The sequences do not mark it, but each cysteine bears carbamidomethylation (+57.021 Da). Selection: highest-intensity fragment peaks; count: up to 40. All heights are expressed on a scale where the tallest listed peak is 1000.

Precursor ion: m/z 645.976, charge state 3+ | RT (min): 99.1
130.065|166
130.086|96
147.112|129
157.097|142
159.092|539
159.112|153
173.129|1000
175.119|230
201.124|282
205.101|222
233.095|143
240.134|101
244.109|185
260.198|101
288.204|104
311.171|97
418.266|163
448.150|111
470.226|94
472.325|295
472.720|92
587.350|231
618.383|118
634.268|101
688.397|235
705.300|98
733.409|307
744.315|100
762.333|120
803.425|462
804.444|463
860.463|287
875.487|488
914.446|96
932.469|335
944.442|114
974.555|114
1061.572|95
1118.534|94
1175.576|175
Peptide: SITDACIGWEDTDALLR
Estimated confidence: almost certain, 99%
Elemental formula: C82H130N22O30S
Monoisotopic mass: 1934.9044 Da
Species: Escherichia coli
Explained peaks: [(175.119, "y1+"), (288.204, "y2+"), (472.325, "y4+"), (587.350, "y5+"), (688.397, "y6+"), (803.425, "y7+"), (932.469, "y8+"), (1118.534, "y9+"), (1175.576, "y10+"), (201.124, "b2+"), (914.446, "y8-H2O+"), (470.226, "b5-H2O+"), (173.129, "a2+"), (244.109, "int. GW"), (448.150, "int. TDAC"), (159.092, "imm W")]
Apparently also in the isolation window: TMACGIAGLSVAADSLSAIK (3+), giving y1+ 147.112, b2+ 233.095, y2+ 260.198, y4+ 418.266, y6+ 618.383, b6+ 634.268, y7+ 733.409, b8+ 762.333, y8+ 804.444, y9+ 875.487, y10+ 974.555

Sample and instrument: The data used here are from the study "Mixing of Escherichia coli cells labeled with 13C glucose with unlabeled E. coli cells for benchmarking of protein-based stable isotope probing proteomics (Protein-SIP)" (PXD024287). The sample analysed here came from Escherichia coli. Recorded for this sample: strain: K-12; material: cell pellet; medium: M9 minimal medium with glucose. The proteins were cleaved with trypsin. Acquisition details: instrument Q Exactive Plus, fragmentation HCD.